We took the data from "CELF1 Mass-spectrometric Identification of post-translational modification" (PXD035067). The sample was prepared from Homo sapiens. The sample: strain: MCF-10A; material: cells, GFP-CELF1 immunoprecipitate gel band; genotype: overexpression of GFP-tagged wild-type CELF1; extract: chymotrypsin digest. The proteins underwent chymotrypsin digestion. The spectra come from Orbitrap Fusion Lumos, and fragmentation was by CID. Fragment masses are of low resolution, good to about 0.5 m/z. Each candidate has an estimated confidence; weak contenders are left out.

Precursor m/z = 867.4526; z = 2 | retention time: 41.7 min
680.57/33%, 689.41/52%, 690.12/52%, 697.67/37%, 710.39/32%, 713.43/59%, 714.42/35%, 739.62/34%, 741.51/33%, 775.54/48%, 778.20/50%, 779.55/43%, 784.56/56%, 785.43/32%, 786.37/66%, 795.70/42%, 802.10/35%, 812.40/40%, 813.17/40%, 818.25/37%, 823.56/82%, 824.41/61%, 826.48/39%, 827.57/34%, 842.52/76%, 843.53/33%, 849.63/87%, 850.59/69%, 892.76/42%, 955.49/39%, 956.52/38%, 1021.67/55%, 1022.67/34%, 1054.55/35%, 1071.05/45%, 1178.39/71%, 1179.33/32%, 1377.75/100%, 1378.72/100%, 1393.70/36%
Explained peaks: 713.43 -> y7, 826.48 -> y8 +L, 955.49 -> y9 +E, 1054.55 -> y10 +V, 1377.75 -> y13 +PIL, 689.41 -> y13^2+, 680.57 -> b7, 779.55 -> b8 +V, 1021.67 -> b10 +EL, 714.42 -> y7 isotope, 1022.67 -> b10 isotope, 1378.72 -> y13 isotope
Peptide: TGVVPILVELDGDVNGH
Assignment confidence: 90%
Molecular formula: C76H124N20O26
Monoisotopic mass: 1732.8996 Da
Cleavages seen: 5 of 16
Protein match: Green fluorescent protein (GFP, P42212)
Position in protein: 9-25
Protein's organism: Aequorea victoria
Termini: one end was not made by the enzyme